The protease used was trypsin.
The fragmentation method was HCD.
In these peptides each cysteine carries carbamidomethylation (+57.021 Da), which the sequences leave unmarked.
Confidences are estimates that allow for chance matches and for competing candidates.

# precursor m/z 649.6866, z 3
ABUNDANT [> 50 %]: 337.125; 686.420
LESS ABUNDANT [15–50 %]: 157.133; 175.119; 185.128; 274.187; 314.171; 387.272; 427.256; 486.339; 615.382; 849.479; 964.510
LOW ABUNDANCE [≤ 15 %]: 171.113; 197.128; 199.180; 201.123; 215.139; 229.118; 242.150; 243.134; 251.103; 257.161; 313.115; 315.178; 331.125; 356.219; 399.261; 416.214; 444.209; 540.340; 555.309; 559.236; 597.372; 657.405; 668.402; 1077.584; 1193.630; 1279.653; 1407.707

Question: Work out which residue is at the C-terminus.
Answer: Arginine, R.

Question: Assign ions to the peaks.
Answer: 157.133 -> a2, 171.113 -> IG internal, 175.119 -> y1, 185.128 -> b2, 201.123 -> DI-28 internal, 215.139 -> LE-28 internal, 229.118 -> DI internal, 242.150 -> IGA internal, 243.134 -> LE internal, 257.161 -> y2-17, 274.187 -> y2, 314.171 -> b3, 331.125 -> GASD internal, 356.219 -> LEI internal, 387.272 -> y3, 399.261 -> a4, 427.256 -> b4, 486.339 -> y4, 540.340 -> b5, 615.382 -> y5, 668.402 -> b7, 686.420 -> y6, 849.479 -> y7, 964.510 -> y8, 1077.584 -> y9, 1279.653 -> y11, 1407.707 -> y13

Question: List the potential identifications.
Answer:
1. ALEIIGASDIDYAEVLVR (confidence 99%)

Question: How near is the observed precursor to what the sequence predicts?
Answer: The error is +1.0 ppm, given a calculated m/z of 649.6860.

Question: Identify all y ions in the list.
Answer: y1, y2, y3, y4, y5, y6, y7, y8, y9, y11 and y13.

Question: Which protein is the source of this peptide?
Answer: DUF1343 domain-containing protein (B9G79_17535, A0A1Z3NCQ0, Bdellovibrio bacteriovorus), residues 251 to 268.

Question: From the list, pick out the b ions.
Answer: b2, b3, b4, b5 and b7.